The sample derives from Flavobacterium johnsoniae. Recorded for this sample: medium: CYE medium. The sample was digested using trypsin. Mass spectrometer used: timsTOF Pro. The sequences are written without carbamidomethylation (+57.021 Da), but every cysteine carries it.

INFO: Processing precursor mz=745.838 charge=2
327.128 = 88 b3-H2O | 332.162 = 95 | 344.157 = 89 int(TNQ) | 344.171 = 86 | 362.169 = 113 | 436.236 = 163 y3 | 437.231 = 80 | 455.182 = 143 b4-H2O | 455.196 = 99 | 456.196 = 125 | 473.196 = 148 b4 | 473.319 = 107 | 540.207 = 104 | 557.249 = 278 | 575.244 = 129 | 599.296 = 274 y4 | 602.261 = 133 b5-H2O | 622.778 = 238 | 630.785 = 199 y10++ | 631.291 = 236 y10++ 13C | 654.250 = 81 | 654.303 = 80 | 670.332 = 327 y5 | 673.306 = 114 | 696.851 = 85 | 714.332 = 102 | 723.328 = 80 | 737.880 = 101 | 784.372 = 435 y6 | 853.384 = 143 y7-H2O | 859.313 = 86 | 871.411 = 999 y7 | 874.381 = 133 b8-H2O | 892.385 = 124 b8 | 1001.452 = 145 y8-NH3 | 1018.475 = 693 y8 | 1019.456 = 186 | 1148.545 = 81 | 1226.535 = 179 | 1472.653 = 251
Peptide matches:
- ETNQFSNAYNFR, probability 0.99
Formula: C65H91N19O22
Protein's organism: Flavobacterium johnsoniae
Precursor neutral mass: 1489.661 Da
Residues whose order the peaks leave open: E1-T2, N3-Q4, N10-R12